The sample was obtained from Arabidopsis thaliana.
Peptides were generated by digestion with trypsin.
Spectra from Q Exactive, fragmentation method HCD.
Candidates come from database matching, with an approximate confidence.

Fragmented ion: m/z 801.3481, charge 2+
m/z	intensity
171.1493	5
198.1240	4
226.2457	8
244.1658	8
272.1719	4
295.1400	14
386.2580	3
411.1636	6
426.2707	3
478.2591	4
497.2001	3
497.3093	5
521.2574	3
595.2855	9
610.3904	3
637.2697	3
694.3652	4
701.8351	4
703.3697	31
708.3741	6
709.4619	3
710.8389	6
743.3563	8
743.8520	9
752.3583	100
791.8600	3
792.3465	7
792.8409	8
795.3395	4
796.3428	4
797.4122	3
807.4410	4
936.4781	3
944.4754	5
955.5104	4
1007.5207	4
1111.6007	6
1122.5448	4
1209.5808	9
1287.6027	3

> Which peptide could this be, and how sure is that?
T[+79.9663]PNSDAEVIALS[+79.9663]PK, confident

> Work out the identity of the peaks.
y2 (244.1658), y3 (411.1636), y5 (595.2855), y6 (708.3741), y7 (807.4410), y8 (936.4781), y9 (1007.5207), y10 (1122.5448), y11 (1209.5808), y13(2+) (710.8389), y4-H3PO4 (426.2707), y5-H3PO4 (497.3093), y6-H3PO4 (610.3904), y7-H3PO4 (709.4619), y11-H3PO4 (1111.6007), y13-H2O(2+) (701.8351), b3-H3PO4 (295.1400), b5-H3PO4 (497.2001), b8-H3PO4 (796.3428), p-H3PO4(2+) (752.3583), p-H2O(2+) (792.3465), p-NH3(2+) (792.8409)

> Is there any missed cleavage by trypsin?
Missed sites: 0.

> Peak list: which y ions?
y2, y3, y5, y6, y7, y8, y9, y10, y11 and y13.

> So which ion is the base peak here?
You are looking at p-H3PO4(2+) at m/z 752.3583, which corresponds to the whole peptide after loss of phosphoric acid.

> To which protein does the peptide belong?
Protein indeterminate-domain 5, chloroplastic (IDD5, Q9ZUL3), residues 60 to 73; number of other genes with the same peptide: 4.